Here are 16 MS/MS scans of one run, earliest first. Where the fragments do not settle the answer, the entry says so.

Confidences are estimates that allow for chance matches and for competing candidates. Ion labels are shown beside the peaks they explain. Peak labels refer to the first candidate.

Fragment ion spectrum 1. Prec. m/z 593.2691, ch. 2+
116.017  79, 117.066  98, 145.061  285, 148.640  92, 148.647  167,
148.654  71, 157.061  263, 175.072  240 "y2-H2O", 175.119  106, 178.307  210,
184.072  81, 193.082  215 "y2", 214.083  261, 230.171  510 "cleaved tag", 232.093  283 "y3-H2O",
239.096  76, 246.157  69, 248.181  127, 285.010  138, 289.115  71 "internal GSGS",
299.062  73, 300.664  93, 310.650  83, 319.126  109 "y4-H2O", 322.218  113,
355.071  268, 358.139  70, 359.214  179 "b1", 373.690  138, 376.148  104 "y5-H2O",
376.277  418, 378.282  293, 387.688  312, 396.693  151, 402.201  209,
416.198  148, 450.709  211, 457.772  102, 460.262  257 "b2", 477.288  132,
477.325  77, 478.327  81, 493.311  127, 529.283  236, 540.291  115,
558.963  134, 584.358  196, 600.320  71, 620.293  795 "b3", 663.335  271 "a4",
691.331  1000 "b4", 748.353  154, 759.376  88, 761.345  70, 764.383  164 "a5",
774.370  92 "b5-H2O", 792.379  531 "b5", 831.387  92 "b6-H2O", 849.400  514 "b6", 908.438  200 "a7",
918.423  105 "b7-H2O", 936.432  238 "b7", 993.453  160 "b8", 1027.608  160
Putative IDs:
- (+229.16)-ETC(+57.02)ATGSGSS (0.98)
PTMs: a TMT 6/10/11-plex tag on the N-terminus and carbamidomethylation on C3; Theoretical neutral mass: 1184.5182 Da; Mass error: +4.6 ppm; Intensity explained: 49%; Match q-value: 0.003

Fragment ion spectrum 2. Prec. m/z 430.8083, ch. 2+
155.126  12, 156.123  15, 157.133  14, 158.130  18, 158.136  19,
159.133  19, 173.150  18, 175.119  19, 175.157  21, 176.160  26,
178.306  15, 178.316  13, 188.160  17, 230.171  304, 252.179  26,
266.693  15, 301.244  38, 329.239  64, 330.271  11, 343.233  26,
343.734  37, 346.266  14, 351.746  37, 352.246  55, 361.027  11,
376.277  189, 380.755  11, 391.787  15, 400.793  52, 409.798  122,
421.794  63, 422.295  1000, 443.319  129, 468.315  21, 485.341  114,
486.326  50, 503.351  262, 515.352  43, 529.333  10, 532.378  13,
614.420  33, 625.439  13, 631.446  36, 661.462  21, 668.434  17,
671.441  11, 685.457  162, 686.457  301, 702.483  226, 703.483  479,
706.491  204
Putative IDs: none found

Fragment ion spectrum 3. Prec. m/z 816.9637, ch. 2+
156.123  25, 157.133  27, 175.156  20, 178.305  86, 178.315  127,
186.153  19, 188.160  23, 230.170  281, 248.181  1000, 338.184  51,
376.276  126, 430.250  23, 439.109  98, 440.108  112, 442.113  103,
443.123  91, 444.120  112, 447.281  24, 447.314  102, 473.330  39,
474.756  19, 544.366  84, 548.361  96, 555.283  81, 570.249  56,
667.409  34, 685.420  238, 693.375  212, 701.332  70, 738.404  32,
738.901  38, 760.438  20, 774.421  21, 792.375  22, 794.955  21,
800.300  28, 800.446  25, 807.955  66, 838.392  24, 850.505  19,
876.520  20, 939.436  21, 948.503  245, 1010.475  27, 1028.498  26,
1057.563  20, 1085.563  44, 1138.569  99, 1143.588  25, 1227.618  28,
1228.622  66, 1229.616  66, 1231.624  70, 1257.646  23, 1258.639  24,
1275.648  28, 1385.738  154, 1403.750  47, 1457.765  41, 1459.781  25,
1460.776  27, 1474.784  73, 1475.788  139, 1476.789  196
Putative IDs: unassigned

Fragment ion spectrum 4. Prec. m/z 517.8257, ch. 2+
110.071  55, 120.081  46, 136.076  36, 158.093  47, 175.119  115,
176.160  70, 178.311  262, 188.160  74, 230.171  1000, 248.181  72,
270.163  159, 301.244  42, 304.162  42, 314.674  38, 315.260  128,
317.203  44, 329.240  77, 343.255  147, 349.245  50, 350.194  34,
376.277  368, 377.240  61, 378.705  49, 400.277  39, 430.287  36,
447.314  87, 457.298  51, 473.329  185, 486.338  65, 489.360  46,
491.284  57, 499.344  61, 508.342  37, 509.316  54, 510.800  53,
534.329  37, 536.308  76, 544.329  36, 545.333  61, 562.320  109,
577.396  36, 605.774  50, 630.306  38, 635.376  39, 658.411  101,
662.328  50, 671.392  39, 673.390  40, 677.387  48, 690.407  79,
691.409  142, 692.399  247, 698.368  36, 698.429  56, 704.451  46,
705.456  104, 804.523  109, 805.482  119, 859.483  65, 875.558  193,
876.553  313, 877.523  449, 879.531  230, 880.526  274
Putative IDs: no peptide assigned

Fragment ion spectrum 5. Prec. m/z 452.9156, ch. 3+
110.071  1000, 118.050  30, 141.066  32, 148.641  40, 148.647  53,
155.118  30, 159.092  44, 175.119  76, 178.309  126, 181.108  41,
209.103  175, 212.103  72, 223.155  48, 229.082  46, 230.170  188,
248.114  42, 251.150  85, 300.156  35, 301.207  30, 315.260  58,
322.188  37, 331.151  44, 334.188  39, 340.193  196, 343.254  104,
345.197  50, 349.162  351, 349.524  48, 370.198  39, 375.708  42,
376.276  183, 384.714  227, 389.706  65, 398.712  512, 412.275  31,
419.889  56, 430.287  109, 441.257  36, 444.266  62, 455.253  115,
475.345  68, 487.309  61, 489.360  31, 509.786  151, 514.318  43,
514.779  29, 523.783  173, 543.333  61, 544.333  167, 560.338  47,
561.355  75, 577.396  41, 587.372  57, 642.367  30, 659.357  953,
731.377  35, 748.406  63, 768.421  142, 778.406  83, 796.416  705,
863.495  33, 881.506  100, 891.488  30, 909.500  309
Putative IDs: not identified

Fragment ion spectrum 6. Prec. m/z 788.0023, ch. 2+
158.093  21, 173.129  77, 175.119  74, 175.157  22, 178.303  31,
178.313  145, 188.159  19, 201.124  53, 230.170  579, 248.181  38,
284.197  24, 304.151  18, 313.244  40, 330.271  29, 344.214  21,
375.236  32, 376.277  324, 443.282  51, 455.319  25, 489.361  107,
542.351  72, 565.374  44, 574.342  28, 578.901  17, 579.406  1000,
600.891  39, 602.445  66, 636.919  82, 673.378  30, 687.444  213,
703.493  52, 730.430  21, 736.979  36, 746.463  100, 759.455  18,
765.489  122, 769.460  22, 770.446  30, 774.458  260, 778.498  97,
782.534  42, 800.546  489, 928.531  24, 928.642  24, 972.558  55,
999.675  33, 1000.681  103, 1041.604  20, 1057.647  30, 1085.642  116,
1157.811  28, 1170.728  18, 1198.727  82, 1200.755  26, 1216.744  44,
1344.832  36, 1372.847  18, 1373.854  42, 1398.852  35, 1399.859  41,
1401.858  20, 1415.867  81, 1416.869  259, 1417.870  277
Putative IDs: unidentified

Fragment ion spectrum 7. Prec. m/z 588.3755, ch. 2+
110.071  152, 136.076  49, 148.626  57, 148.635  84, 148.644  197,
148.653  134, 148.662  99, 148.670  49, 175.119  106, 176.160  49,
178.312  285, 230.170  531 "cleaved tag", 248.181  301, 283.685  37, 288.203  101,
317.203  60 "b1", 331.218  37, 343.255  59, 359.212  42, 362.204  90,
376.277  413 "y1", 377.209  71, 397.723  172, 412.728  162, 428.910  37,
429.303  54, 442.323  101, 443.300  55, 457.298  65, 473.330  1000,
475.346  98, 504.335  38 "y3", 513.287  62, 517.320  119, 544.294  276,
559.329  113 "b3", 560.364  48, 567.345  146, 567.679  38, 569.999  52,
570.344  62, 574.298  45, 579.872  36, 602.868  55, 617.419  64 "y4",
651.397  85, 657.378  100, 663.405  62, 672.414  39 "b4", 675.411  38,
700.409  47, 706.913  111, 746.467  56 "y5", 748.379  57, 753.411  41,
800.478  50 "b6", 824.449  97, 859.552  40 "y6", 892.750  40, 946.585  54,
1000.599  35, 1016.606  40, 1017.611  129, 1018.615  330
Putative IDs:
- (+229.16)-SLELAGK(+229.16) (0.70)

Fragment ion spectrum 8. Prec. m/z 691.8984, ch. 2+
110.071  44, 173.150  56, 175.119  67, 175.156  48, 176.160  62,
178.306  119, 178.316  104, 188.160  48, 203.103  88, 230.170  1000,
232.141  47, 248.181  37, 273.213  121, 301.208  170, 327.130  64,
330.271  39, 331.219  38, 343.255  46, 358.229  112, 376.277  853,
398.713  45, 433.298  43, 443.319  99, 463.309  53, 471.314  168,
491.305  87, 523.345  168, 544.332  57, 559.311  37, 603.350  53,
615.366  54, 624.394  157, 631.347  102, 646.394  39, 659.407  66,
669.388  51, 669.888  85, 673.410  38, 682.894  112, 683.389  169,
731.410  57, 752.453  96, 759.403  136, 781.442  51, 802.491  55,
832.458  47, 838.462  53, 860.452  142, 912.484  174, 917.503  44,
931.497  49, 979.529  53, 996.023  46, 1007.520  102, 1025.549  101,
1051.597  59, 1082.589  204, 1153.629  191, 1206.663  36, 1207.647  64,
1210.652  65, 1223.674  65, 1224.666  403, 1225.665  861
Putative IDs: no peptide assigned

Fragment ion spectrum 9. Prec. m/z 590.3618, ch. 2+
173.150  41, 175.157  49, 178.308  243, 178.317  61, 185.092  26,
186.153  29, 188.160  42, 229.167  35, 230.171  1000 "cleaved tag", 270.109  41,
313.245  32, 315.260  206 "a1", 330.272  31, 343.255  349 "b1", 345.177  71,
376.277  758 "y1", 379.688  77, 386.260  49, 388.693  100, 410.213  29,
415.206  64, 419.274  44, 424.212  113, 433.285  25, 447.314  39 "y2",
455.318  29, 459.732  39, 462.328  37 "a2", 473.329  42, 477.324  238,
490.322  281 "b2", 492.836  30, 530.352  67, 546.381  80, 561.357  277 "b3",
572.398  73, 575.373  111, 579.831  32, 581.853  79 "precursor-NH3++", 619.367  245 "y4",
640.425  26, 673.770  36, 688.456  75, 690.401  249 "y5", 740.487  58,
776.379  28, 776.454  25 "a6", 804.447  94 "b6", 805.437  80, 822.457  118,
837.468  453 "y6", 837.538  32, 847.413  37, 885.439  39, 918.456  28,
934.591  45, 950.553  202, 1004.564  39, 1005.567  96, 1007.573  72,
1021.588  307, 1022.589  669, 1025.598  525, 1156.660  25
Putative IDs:
- (+229.16)-LFADGAK(+229.16) (0.45)

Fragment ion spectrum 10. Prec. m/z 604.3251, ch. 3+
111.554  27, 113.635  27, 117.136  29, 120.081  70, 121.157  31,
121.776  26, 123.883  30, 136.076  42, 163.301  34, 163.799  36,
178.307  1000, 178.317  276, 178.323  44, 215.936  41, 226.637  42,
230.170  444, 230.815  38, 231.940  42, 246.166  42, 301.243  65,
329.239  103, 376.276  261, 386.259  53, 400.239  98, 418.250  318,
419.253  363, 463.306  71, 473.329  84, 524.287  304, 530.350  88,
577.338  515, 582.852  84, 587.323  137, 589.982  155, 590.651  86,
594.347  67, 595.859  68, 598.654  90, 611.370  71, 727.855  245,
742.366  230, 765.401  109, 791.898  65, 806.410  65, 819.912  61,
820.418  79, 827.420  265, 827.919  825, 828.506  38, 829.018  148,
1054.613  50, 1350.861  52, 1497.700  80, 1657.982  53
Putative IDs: unknown

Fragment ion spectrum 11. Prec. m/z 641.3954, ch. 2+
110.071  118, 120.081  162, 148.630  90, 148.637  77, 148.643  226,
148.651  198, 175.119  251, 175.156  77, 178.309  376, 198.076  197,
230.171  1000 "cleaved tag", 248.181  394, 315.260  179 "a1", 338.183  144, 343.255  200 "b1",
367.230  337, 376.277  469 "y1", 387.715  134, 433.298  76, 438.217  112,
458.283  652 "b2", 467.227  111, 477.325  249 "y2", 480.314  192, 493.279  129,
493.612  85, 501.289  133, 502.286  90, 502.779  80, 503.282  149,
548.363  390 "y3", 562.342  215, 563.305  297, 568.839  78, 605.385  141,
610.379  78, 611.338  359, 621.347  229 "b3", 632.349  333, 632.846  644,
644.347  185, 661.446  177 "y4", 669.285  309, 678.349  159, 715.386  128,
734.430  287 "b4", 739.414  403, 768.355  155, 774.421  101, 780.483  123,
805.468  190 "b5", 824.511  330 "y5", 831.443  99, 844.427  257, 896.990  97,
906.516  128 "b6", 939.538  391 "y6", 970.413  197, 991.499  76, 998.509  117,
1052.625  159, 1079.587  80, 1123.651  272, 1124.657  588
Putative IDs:
- (+229.16)-IDYLATK(+229.16) (0.90)
PTMs: a TMT 6/10/11-plex tag on the N-terminus and a TMT 6/10/11-plex tag on K7; Theoretical neutral mass: 1280.7746 Da; Mass error: +1.3 ppm; Intensity explained: 34%; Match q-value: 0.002

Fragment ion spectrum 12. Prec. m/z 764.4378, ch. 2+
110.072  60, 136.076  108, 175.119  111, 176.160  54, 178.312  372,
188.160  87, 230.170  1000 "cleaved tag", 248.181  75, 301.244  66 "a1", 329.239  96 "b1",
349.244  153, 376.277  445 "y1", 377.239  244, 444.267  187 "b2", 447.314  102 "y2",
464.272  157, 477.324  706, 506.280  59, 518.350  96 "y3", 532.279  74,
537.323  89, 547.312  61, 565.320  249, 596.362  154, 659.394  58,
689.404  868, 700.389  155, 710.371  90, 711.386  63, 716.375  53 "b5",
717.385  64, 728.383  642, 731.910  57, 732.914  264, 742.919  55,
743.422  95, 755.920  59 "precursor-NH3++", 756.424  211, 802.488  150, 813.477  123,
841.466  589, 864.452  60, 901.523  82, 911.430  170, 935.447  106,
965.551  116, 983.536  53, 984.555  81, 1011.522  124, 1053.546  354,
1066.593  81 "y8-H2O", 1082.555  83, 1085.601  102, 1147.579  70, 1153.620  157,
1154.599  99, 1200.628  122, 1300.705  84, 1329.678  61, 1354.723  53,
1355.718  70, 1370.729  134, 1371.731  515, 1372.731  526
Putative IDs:
- (+229.16)-VDTGNFFAAK(+229.16) (0.75)
Another precursor seems to contribute: (+229.16)-FSTYLPDTK(+229.16)/2 at m/z 765.44, with 464.272 b2, 477.324 y2, 565.320 b3, 689.404 y4, 728.383 b4, 802.488 y5, 841.466 b5, 965.551 y6, 1053.546 b7, 1154.599 b8

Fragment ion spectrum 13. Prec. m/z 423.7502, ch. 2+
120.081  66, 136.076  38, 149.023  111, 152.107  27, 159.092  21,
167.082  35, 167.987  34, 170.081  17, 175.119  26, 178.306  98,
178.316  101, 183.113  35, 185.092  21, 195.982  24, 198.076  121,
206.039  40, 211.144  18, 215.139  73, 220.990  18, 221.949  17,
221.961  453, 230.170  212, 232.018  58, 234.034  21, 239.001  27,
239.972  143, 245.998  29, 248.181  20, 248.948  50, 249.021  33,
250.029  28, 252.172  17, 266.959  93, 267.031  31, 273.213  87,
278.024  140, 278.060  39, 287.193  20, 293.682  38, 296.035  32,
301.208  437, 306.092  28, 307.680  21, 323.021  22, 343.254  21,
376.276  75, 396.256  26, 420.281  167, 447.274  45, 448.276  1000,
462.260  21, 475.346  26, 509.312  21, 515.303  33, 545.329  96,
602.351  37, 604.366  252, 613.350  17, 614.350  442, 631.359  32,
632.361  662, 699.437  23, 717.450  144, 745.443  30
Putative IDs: none found

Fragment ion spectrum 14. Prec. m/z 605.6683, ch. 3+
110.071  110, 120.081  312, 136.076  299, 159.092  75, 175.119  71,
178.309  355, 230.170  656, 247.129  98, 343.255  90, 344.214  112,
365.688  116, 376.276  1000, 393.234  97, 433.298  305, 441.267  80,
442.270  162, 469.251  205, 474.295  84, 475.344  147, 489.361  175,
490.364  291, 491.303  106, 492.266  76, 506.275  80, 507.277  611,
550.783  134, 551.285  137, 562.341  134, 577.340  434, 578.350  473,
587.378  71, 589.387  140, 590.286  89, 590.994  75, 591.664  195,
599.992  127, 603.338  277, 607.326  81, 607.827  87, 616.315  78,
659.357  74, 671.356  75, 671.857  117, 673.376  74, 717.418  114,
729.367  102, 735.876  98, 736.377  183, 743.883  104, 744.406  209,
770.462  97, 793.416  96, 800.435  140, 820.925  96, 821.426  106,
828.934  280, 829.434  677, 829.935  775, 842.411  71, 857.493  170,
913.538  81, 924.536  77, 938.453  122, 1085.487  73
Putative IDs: no reliable match

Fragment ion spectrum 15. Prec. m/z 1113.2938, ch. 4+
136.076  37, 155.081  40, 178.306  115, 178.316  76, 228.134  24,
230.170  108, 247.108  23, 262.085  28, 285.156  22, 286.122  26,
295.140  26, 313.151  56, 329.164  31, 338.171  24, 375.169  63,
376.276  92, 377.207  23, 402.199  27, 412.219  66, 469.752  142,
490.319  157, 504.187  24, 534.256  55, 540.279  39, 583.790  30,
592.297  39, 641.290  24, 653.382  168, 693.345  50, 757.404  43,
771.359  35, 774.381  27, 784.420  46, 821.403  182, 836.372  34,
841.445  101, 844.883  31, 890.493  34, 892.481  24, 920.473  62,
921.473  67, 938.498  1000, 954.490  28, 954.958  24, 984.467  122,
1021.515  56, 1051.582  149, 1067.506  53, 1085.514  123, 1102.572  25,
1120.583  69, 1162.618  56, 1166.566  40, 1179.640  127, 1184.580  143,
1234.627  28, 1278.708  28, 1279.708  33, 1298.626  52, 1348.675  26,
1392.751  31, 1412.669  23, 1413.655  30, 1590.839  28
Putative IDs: unidentified

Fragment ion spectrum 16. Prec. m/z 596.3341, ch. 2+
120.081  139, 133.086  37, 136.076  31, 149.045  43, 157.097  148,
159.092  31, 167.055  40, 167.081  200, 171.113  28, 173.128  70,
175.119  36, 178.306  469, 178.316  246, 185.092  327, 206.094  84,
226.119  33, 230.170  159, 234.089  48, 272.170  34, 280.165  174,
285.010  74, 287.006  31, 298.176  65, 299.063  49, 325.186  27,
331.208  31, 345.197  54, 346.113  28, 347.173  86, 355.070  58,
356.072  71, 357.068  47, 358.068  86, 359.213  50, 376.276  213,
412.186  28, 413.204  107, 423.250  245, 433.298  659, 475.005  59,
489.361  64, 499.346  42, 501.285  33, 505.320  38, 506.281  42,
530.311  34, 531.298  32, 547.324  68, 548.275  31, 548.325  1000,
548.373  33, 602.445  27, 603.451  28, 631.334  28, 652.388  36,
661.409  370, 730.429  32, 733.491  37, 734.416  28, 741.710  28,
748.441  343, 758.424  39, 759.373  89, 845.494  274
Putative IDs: unidentified

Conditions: Species of origin: Arabidopsis thaliana. Sample details: strain: Col-4; material: seedlings; genotype: wild type; medium: half-strength Murashige and Skoog, 1% sucrose, agar; fraction: 5. The digest was prepared with trypsin. Fragmentation: HCD; instrument: Orbitrap Fusion Lumos.